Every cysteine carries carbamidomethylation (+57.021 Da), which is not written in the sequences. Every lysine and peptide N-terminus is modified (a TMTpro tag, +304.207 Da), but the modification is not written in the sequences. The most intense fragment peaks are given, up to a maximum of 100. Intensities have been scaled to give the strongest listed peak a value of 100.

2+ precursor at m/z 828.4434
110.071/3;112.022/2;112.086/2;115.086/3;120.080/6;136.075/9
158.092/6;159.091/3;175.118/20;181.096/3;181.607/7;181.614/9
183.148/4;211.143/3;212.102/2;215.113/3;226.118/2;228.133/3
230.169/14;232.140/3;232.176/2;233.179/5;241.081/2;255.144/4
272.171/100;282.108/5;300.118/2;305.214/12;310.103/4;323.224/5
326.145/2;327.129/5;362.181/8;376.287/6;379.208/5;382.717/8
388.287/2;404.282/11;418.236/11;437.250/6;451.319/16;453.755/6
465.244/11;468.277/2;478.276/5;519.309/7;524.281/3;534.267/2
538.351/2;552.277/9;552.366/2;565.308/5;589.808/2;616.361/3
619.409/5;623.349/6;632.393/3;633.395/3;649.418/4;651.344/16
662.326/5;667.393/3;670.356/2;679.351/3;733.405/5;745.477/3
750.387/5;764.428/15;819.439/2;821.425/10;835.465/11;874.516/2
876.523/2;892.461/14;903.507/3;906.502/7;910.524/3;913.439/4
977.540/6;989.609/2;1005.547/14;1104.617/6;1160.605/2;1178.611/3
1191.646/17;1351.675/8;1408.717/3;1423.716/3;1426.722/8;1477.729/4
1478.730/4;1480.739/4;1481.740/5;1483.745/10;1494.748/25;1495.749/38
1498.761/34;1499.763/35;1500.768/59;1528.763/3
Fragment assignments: {"175.12": "y1", "232.14": "y2", "379.21": "y3", "478.28": "y4", "565.31": "y5", "679.35": "y6", "750.39": "y7", "821.43": "y8", "892.46": "y9", "1005.55": "y10", "1104.62": "y11", "1191.65": "y12", "465.24": "b1", "552.28": "b2", "651.34": "b3", "764.43": "b4", "835.47": "b5", "906.50": "b6", "977.54": "b7", "1178.61": "b9", "158.09": "y1-17", "215.11": "y2-17", "362.18": "y3-17", "662.33": "y6-17", "534.27": "b2-18", "1160.61": "b9-18", "437.25": "a1", "524.28": "a2", "623.35": "a3", "819.44": "p-18^2", "112.09": "R-17 immonium", "120.08": "F immonium", "305.21": "intact tag"}
Best match: CSVLAAANSVFGR [99%]
Formula: C65[13C]7H119N19[15N]2O21S | Calculated monoisotopic mass: 1654.8786 Da | Error: -3.8 ppm | Intensity explained: 31% | Cleavages seen: 12 of 12 | Protein: DNA replication licensing factor MCM5 (MCM5, P33992) | Species: Homo sapiens

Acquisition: Organism(s): Homo sapiens. Experimental condition: material: Merkel cell carcinoma cells. Digestion of the proteins employed trypsin. Instrument = Orbitrap Eclipse; fragmentation = HCD.